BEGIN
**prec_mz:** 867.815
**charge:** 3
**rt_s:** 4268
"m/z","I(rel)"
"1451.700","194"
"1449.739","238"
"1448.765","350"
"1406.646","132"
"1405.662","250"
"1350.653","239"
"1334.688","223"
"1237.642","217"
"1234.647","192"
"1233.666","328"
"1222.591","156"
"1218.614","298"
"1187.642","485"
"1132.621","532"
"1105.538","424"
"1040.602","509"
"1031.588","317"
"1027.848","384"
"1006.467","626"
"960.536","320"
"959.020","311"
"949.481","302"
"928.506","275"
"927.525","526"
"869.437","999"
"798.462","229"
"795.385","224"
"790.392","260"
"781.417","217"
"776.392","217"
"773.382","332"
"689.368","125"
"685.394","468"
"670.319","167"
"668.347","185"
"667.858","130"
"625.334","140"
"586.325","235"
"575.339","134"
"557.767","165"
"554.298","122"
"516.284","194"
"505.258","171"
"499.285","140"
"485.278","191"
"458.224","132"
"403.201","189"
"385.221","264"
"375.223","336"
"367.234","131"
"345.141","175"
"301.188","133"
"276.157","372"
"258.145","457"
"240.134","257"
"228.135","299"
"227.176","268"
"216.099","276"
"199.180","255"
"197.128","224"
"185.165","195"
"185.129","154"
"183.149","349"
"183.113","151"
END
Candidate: KVSQEILELLNTTTAKEQSIVEK
Confidence: 99%
Mods: none | Molecular formula: C113H197N29O40 | Theoretical neutral mass: 2600.4273 Da | Matched intensity: 39% | Cleavages seen: 14 of 22 | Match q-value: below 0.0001 | From protein: N(6)-adenosine-methyltransferase catalytic subunit METTL3 (Mettl3, Q8C3P7) | Residues: 241-263
Fragment ions: 258.15 -> y2-H2O, 276.16 -> y2, 301.19 -> int TAK, 345.14 -> int SQE, 375.22 -> y3, 458.22 -> int SQEI, 516.28 -> y9++, 554.30 -> b5-H2O, 575.34 -> y5, 667.86 -> y12++, 685.39 -> b6, 781.42 -> y14++, 798.46 -> b7, 927.53 -> b8, 959.02 -> y17++, 960.54 -> y8, 1031.59 -> y9, 1040.60 -> b9, 1132.62 -> y10, 1187.64 -> y21++, 1233.67 -> y11, 1448.77 -> y13

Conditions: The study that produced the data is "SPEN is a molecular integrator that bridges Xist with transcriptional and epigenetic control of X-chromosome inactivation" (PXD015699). Derived from Mus musculus. Recorded for this sample: material: nuclear extract; extract: GFP-trap immunoprecipitate. The protease here was trypsin. Instrument: Q Exactive HF-X (fragmentation by HCD).